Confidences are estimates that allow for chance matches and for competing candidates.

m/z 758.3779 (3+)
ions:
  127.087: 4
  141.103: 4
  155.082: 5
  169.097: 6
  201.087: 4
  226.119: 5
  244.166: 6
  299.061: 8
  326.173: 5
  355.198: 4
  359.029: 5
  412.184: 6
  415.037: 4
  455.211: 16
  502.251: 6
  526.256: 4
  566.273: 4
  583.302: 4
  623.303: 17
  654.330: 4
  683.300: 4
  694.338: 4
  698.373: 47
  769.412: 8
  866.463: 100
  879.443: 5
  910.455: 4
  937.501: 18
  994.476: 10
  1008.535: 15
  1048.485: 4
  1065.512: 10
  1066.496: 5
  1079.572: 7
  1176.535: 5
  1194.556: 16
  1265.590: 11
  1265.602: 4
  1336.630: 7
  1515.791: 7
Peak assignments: [(244.166, "y2 +PK"), (502.251, "y4 +EE"), (698.373, "y6 +PV"), (769.412, "y7 +A"), (866.463, "y8 +P"), (937.501, "y9 +A"), (1008.535, "y10 +A"), (1079.572, "y11 +A"), (155.082, "b2 +GP"), (583.302, "b5 +WNK"), (879.443, "b8 +PQA"), (994.476, "b9 +D"), (1065.512, "b10 +A"), (1194.556, "b11 +E"), (1265.590, "b12 +A"), (1336.630, "b13 +A"), (355.198, "y3-H2O"), (566.273, "b5-NH3"), (1048.485, "b10-NH3"), (1176.535, "b11-H2O"), (127.087, "a2"), (141.103, "int. AP-CO"), (169.097, "int. AP"), (201.087, "int. AE"), (226.119, "int. PQ"), (326.173, "int. PVE"), (412.184, "int. PQAD"), (455.211, "int. PVEE"), (623.303, "int. PAPVEE")]
First choice: GPWNKPQADAEAAAPAPVEEPK
Assignment confidence: 0.99
Other possibilities: none
Mass error: -0.2 ppm
Matched intensity: 87%
Source protein: Protein CDV3 homolog (LOC113504094, A0A7E5WMP0)
Protein's organism: Trichoplusia ni
Measured neutral mass: 2272.112 Da
Order not fixed by the main ion series: G1-P2, W3-K5, P6-A8, P17-V18, P21-K22

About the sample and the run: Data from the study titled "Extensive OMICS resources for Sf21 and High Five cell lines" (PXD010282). Organisms in this study: Spodoptera frugiperda and Trichoplusia ni. Sample details: strain: High Five; material: cells; extract: tryptic peptides, high pH reversed-phase prefractionated; method: MaxQuant Andromeda peak list, HCD FTMS. Digest: trypsin. Fragment m/z values are singly charged equivalents where a charge could be assigned, and as recorded otherwise.